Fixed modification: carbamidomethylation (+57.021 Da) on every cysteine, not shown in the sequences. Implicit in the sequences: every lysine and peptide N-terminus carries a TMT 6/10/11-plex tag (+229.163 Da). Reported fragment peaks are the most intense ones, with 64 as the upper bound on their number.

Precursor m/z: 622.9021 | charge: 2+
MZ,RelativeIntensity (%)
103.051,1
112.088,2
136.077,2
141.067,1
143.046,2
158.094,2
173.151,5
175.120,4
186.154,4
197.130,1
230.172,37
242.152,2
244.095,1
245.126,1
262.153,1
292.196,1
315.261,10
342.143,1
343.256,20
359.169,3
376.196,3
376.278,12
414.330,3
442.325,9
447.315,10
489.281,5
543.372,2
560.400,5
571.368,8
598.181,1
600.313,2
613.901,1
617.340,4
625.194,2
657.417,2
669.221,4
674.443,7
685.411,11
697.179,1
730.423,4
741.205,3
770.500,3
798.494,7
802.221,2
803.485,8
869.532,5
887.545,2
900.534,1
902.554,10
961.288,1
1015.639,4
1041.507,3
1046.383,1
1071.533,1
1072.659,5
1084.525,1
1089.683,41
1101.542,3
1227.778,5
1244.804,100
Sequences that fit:
#1 LVENLAK: secure, 99%
Formula: C51[13C]8H103N11[15N]2O15
Calculated monoisotopic mass: 1243.7906 Da
Intensity explained: 67%
Neutral mass: 1243.790 Da
Specificity: one end was not made by the enzyme
Order not fixed by the main ion series: none
Ions assigned:
* 230.172 = tag ion
* 315.261 = a1
* 343.256 = b1
* 376.278 = y1
* 414.330 = a2
* 442.325 = b2
* 447.315 = y2
* 543.372 = a3
* 560.400 = y3
* 571.368 = b3
* 613.901 = precursor-H2O++
* 657.417 = y4-NH3
* 674.443 = y4
* 685.411 = b4
* 770.500 = a5
* 798.494 = b5
* 803.485 = y5
* 869.532 = b6
* 902.554 = y6
* 1244.804 = precursor

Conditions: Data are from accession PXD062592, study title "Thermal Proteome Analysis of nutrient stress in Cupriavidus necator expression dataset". Sample organism: Cupriavidus necator H16. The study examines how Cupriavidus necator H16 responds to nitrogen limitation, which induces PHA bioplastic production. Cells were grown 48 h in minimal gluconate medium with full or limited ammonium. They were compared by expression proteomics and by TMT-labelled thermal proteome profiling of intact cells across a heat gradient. Recorded for this sample: strain: H16; material: cells. Proteins were subjected to digestion with trypsin. Instrument: Q Exactive. These are deconvoluted peaks, so an ion of higher charge, the precursor included, can appear at its 1+ m/z.